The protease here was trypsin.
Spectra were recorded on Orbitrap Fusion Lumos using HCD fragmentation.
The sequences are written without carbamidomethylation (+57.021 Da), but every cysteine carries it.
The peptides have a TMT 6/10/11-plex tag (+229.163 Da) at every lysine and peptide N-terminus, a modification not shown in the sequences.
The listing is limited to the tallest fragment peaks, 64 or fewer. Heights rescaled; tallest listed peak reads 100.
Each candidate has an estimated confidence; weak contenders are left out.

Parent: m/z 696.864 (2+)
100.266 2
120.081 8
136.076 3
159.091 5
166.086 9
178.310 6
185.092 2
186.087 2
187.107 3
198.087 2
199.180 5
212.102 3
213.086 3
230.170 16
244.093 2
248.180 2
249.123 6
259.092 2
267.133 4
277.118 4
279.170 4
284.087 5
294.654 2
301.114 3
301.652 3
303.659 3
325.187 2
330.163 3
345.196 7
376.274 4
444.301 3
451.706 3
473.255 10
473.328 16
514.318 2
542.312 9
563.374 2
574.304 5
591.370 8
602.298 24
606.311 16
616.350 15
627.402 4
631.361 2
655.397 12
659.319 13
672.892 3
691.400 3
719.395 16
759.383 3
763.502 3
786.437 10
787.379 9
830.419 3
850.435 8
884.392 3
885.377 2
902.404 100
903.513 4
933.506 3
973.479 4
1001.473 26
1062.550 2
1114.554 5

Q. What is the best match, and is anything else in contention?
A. DQEGQDVLLF - 99%

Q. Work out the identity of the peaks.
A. 166.086 = y1; 279.170 = y2; 345.196 = b1; 473.255 = b2; 602.298 = b3; 659.319 = b4; 787.379 = b5; 902.404 = b6; 1001.473 = b7; 1114.554 = b8; 884.392 = b6-H2O; 885.377 = b6-NH3; 574.304 = a3; 759.383 = a5; 973.479 = a7; 186.087 = internal GQ; 244.093 = internal QD; 301.114 = internal GQD; 120.081 = imm F; 230.170 = whole tag

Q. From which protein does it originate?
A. ATP synthase F(1) complex catalytic subunit beta, mitochondrial (Atp5f1b, P56480), residues 295 to 304.

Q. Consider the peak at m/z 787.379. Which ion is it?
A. Identity of m/z 787.379: b5 - the first 5 residues (DQEGQ), charge 1+.

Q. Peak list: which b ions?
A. b1, b2, b3, b4, b5, b6, b7 and b8.